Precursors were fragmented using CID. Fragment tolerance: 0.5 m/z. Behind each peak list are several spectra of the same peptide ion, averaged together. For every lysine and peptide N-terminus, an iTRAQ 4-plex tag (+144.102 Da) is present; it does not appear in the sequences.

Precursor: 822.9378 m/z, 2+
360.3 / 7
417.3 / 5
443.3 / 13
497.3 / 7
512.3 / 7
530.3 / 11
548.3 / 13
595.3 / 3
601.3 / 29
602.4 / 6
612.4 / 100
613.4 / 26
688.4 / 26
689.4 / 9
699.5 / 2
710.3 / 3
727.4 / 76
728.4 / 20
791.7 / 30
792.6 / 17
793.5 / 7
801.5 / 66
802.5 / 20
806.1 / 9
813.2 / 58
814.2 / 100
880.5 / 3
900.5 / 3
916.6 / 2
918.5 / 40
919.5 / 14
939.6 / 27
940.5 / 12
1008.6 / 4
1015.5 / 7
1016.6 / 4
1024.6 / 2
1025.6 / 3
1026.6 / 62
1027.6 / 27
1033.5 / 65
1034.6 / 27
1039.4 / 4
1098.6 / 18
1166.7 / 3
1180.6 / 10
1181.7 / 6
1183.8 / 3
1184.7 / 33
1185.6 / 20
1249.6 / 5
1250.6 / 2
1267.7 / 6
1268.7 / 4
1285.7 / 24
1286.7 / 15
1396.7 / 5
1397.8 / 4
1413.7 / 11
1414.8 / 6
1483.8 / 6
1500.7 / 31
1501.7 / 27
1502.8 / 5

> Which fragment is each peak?
m/z 612.4: y4
m/z 727.4: y5
m/z 939.6: y7
m/z 1026.6: y8
m/z 1184.7: y10
m/z 1285.7: y11
m/z 1413.7: y12
m/z 548.3: b4
m/z 918.5: b8
m/z 1033.5: b9
m/z 1180.6: b10
m/z 595.3: y4-NH3
m/z 710.3: y5-NH3
m/z 1008.6: y8-H2O
m/z 1166.7: y10-H2O
m/z 1396.7: y12-NH3
m/z 443.3: b3-H2O
m/z 530.3: b4-H2O
m/z 601.3: b5-H2O
m/z 688.4: b6-H2O
m/z 801.5: b7-H2O
m/z 900.5: b8-H2O
m/z 1015.5: b9-H2O
m/z 1249.6: b11-H2O
m/z 814.2: p-H2O^2
m/z 613.4: y4 iso1
m/z 728.4: y5 iso1
m/z 919.5: b8 iso1
m/z 940.5: y7 iso1
m/z 1027.6: y8 iso1
m/z 1034.6: b9 iso1
m/z 1181.7: b10 iso1
m/z 1185.6: y10 iso1
m/z 1286.7: y11 iso1
m/z 1397.8: y12-NH3 iso1
m/z 1414.8: y12 iso1

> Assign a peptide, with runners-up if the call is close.
SQTSASLVDFSSK
P(correct): 99%

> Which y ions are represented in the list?
y4, y5, y7, y8, y10, y11 and y12.